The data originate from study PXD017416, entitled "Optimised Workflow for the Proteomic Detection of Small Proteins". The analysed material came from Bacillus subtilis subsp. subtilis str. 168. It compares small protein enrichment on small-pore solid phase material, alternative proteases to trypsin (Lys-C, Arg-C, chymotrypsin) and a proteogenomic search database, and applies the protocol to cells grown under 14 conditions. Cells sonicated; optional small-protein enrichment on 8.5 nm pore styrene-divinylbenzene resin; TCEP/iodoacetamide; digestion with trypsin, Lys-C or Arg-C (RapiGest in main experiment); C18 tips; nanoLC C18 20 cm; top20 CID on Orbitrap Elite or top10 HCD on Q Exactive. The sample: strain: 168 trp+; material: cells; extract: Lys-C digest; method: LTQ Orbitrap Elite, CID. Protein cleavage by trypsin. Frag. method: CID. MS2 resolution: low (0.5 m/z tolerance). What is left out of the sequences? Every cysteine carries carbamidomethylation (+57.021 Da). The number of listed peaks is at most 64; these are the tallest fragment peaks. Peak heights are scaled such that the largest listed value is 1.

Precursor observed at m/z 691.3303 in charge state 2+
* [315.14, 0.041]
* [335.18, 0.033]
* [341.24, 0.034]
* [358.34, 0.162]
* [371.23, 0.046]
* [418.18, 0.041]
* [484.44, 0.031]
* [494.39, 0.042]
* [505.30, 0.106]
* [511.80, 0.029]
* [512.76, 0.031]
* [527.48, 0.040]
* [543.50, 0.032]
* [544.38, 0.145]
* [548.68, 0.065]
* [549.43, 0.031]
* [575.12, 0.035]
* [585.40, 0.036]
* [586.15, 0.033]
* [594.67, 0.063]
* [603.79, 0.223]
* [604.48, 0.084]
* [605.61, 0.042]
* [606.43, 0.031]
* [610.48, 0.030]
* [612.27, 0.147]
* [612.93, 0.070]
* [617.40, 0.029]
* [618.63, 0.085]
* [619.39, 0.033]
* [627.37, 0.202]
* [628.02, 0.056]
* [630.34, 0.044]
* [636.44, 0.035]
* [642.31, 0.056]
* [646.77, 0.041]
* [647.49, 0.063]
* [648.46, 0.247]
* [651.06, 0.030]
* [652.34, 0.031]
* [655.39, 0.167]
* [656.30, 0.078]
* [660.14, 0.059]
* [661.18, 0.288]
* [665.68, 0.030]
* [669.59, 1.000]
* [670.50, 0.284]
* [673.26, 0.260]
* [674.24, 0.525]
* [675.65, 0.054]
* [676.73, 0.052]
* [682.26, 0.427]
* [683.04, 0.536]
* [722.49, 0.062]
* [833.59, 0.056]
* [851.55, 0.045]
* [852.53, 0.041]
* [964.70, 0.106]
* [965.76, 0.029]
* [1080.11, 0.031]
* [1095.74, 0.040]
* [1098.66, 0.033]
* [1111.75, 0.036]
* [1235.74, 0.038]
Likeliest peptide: [Carbamyl]-DQMIEHTISHK
ID confidence: 80%
Neutral mass: 1380.646 Da
Fragment ions:
* [315.14, 0.041] unknown
* [335.18, 0.033] unknown
* [341.24, 0.034] unknown
* [358.34, 0.162] unknown
* [371.23, 0.046] y3
* [418.18, 0.041] b3
* [484.44, 0.031] y4
* [494.39, 0.042] unknown
* [505.30, 0.106] unknown
* [511.80, 0.029] unknown
* [512.76, 0.031] unknown
* [527.48, 0.040] unknown
* [543.50, 0.032] unknown
* [544.38, 0.145] unknown
* [548.68, 0.065] unknown
* [549.43, 0.031] unknown
* [575.12, 0.035] unknown
* [585.40, 0.036] y5
* [586.15, 0.033] unknown
* [594.67, 0.063] unknown
* [603.79, 0.223] unknown
* [604.48, 0.084] unknown
* [605.61, 0.042] unknown
* [606.43, 0.031] unknown
* [610.48, 0.030] unknown
* [612.27, 0.147] y10²⁺
* [612.93, 0.070] unknown
* [617.40, 0.029] unknown
* [618.63, 0.085] b10²⁺
* [619.39, 0.033] unknown
* [627.37, 0.202] unknown
* [628.02, 0.056] unknown
* [630.34, 0.044] unknown
* [636.44, 0.035] unknown
* [642.31, 0.056] b5-H2O
* [646.77, 0.041] unknown
* [647.49, 0.063] unknown
* [648.46, 0.247] unknown
* [651.06, 0.030] unknown
* [652.34, 0.031] unknown
* [655.39, 0.167] unknown
* [656.30, 0.078] unknown
* [660.14, 0.059] unknown
* [661.18, 0.288] unknown
* [665.68, 0.030] unknown
* [669.59, 1.000] unknown
* [670.50, 0.284] unknown
* [673.26, 0.260] unknown
* [674.24, 0.525] unknown
* [675.65, 0.054] unknown
* [676.73, 0.052] unknown
* [682.26, 0.427] precursor-H2O²⁺
* [683.04, 0.536] unknown
* [722.49, 0.062] y6
* [833.59, 0.056] y7-H2O
* [851.55, 0.045] y7
* [852.53, 0.041] unknown
* [964.70, 0.106] y8
* [965.76, 0.029] y8 isotope
* [1080.11, 0.031] unknown
* [1095.74, 0.040] y9
* [1098.66, 0.033] b9
* [1111.75, 0.036] unknown
* [1235.74, 0.038] b10